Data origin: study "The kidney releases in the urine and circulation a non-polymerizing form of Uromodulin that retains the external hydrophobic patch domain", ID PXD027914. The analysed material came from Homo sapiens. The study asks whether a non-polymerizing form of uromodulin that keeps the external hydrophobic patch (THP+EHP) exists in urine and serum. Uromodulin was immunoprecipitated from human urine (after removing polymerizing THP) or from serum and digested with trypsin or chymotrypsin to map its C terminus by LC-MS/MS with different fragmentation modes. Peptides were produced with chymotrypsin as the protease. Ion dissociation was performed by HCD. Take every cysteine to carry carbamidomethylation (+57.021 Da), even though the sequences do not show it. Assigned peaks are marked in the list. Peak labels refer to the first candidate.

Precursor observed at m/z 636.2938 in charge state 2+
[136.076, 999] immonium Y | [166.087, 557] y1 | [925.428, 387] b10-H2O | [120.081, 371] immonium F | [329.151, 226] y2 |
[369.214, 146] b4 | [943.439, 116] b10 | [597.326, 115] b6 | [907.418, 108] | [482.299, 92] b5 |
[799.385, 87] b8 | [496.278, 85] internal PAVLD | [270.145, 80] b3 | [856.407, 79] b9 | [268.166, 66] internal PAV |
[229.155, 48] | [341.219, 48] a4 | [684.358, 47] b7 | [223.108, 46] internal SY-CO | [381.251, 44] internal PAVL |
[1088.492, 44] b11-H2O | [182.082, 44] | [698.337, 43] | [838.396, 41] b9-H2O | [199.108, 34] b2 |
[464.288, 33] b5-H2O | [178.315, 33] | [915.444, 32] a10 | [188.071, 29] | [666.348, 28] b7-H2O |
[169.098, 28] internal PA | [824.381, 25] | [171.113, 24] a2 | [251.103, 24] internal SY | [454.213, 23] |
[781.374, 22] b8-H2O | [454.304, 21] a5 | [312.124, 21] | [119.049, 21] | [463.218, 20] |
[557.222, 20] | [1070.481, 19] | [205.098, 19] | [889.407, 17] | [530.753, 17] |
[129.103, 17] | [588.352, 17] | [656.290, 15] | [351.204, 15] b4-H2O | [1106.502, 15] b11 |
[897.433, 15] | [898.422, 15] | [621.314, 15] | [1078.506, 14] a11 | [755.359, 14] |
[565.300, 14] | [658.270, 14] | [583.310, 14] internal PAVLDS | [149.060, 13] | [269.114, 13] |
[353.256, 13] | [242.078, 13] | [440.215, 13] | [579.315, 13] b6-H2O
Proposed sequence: TPAVLDSDGSYF (fairly high)
Modifications: none
Theoretical neutral mass: 1270.5717 Da
Matched intensity: 85%
Bond coverage: 10 of 11
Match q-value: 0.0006
Measured neutral mass: 1270.573 Da
Peptide ends: one end was not made by the enzyme
Residues whose order the peaks leave open: T1-P2